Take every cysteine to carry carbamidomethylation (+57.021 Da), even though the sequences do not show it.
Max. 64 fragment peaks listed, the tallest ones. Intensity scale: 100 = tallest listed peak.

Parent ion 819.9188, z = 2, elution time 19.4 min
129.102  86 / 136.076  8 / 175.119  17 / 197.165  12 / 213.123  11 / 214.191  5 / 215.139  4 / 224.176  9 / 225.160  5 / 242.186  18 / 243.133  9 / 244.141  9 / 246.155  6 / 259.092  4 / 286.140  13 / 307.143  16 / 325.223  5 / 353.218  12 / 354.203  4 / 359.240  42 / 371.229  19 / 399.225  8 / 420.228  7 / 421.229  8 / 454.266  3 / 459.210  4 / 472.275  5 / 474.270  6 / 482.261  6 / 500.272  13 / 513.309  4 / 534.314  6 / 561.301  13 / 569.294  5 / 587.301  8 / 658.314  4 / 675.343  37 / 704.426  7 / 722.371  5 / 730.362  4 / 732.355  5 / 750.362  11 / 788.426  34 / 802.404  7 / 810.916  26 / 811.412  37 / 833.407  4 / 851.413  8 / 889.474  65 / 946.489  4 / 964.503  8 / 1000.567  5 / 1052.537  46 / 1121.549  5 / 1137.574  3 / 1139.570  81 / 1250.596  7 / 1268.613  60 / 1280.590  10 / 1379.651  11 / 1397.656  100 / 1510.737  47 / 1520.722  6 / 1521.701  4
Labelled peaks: 136.076 is imm Y, 175.119 is y1, 214.191 is a2, 215.139 is internal TL, 224.176 is b2-H2O, 225.160 is b2-NH3, 242.186 is b2, 243.133 is internal LE, 246.155 is y2, 259.092 is internal EE, 353.218 is b3-H2O, 354.203 is b3-NH3, 359.240 is y3, 371.229 is b3, 459.210 is internal LEES, 472.275 is a4, 474.270 is y4, 482.261 is b4-H2O, 500.272 is b4, 561.301 is y5, 569.294 is b5-H2O, 587.301 is b5, 658.314 is y6-NH3, 675.343 is y6, 722.371 is a6, 732.355 is b6-H2O, 750.362 is b6, 788.426 is y7, 810.916 is precursor-H2O^2, 811.412 is precursor-NH3^2, 833.407 is b7-H2O, 851.413 is b7, 889.474 is y8, 946.489 is b8-H2O, 964.503 is b8, 1052.537 is y9, 1121.549 is y10-H2O, 1139.570 is y10, 1250.596 is y11-H2O, 1268.613 is y11, 1280.590 is b11, 1379.651 is y12-H2O, 1397.656 is y12, 1510.737 is y13
Likeliest peptide: KLEESYTLNSDLAR (high, 99%)
Mods: none
Chemical formula: C70H115N19O26
Bond coverage: 13 of 13
Taxon: Homo sapiens
Residues whose order the peaks leave open: none

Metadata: Sampled organism(s): Homo sapiens. Recorded for this sample: run type: fraction series; strain: Hep3B; material: cells; health: hepatocellular carcinoma; method: Q Exactive, data-dependent LC-MS/MS; fraction: fraction 24. The peptide ions were fragmented by HCD.